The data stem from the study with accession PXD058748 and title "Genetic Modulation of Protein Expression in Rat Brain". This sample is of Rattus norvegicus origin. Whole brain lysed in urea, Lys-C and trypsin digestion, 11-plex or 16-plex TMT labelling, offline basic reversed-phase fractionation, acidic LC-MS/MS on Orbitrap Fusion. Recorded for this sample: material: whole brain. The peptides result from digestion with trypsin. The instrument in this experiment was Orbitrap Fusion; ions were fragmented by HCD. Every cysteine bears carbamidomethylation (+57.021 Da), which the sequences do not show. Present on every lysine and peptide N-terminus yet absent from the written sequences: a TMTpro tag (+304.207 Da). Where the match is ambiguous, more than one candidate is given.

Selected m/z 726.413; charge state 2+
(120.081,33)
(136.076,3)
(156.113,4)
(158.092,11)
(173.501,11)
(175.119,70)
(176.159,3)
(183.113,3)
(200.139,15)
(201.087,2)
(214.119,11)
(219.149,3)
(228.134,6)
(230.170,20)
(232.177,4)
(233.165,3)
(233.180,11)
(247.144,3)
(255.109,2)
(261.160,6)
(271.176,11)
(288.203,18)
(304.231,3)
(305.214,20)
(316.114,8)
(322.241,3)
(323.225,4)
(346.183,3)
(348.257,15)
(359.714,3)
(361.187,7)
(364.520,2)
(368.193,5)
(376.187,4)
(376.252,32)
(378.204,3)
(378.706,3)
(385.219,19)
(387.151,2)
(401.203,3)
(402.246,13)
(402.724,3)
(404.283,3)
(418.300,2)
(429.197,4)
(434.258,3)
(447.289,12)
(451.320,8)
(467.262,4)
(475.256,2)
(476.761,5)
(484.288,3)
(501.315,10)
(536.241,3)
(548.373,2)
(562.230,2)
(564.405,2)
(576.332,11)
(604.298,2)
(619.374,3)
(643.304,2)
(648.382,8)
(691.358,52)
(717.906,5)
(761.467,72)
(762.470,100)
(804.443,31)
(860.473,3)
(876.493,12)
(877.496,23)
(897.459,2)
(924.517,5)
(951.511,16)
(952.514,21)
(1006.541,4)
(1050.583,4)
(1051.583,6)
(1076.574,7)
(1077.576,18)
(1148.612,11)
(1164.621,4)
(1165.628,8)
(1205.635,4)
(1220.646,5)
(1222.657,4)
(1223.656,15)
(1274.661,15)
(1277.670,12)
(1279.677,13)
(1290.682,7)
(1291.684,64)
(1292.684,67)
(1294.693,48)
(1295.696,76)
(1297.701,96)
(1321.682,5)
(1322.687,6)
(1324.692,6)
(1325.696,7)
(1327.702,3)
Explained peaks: Imm-F 120.081; y1-NH3 158.092; y1 175.119; y2-NH3 271.176; y2 288.203; whole tag 305.214; int AED 316.114; a1 348.257; int FVN 361.187; int DLF 376.187; b1 376.252; y3-NH3 385.219; y3 402.246; int AEDL 429.197; b2 447.289; int DLFV 475.256; y4-NH3 484.288; y4 501.315; b3 576.332; y5 648.382; b4 691.358; precursor-NH3++ 717.906; y6 761.467; b5 804.443; y7 876.493; b6 951.511; b7 1050.583; y9 1076.574; b8 1164.621
Ranking:
1. AAEDLFVNIR (prob. 0.99)
Modified residues: only the fixed ones | Theoretical neutral mass: 1450.8105 Da | Matched intensity: 38% | Cleavages seen: 9 of 9 | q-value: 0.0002 | From protein: Nck-associated protein 1 (Nckap1, P55161) | Protein positions: 306-315 | Protein's organism: Rattus norvegicus | Neutral mass: 1450.811 Da | Residues the ladder does not order: none